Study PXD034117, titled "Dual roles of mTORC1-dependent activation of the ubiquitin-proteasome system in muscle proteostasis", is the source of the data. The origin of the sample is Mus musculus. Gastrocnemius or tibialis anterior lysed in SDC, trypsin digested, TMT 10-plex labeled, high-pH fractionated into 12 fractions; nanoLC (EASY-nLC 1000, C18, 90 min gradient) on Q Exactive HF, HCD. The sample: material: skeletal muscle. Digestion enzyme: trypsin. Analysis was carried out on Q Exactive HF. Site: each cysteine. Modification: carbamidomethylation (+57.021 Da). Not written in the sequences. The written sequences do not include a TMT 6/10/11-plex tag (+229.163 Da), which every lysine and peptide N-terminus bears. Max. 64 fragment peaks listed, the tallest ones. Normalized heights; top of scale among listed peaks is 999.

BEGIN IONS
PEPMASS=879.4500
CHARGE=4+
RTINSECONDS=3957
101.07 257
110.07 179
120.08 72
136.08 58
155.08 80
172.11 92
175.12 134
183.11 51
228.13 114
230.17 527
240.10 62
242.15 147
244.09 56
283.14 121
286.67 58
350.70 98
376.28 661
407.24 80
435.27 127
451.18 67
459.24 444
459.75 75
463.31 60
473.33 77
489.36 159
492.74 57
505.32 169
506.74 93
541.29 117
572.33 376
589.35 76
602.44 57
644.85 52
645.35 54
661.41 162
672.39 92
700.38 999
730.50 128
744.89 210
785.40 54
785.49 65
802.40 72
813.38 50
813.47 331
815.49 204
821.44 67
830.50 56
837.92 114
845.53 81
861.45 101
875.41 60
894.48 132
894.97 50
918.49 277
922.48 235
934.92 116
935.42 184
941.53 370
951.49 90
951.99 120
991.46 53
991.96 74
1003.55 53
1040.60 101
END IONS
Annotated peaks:
376.28	y1+
489.36	y2+
602.44	y3+
730.50	y4+
845.53	y5+
459.24	b2+
572.33	b3+
700.38	b4+
813.47	b5+
941.53	b6+
1040.60	b7+
672.39	a4+
101.07	imm(Q)
230.17	whole tag
Leading candidate: NDLQLQVQAEQDNLADAEERCDQLIK
Estimated probability: 90%
Modified residues: only the fixed ones
Elemental formula: C141[13C]8H246N40[15N]2O53S
Monoisotopic mass: 3513.7775 Da
Precursor mass error: -1.9 ppm
Share of listed intensity explained: 48%
Bonds covered: 11 of 25
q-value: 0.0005
Protein: Myosin-7 (Myh7, Q91Z83)
Measured neutral mass: 3513.771 Da
Order taken from the database: N1-D2, Q8-C21